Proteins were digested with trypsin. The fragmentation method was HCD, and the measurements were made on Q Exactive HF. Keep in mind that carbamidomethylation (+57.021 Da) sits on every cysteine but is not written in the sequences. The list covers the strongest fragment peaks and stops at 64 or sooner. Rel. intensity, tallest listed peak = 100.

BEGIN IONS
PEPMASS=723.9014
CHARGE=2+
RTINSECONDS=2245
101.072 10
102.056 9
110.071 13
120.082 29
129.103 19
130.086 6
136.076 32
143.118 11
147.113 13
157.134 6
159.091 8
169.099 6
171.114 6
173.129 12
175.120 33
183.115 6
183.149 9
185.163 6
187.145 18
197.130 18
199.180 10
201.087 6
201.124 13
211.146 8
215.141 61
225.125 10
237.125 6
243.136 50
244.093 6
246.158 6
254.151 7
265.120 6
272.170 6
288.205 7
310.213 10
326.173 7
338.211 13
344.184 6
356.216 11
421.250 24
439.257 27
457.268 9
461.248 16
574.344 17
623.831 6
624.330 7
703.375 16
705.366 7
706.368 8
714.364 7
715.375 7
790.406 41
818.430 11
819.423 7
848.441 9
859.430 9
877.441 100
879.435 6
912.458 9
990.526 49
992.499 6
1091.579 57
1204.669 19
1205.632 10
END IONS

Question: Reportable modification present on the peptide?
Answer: Yes; deamidation on Q1.

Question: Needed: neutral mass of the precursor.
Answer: Evaluating 2 × (m/z − 1.00728) gives 1445.788 Da.

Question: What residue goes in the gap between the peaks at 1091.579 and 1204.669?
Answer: The residue mass of leucine or isoleucine (L/I) is 113.084, which matches the gap of 113.090.

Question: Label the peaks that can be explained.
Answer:
  175.12 y(1)
  246.16 y(2)
  461.25 y(4)
  703.38 y(6)
  790.41 y(7)
  877.44 y(8)
  990.53 y(9)
  1091.58 y(10)
  1204.67 y(11)
  243.14 b(2)
  356.22 b(3)
  457.27 b(4)
  859.43 y(8)-H2O
  225.13 b(2)-H2O
  338.21 b(3)-H2O
  439.26 b(4)-H2O
  102.06 a(1)
  215.14 a(2)
  715.38 precursor-NH3(2+)
  173.13 LS-CO internal
  183.12 LS-H2O internal
  201.12 LS internal
  101.07 immonium Q

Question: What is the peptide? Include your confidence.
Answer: Q(+0.98)LLTLSSELSQAR
Reliability: 0.99
Other possibilities: nothing close

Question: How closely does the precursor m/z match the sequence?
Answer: m/z (calc) = 723.8936; error = +10.8 ppm.

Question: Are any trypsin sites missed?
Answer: None were missed.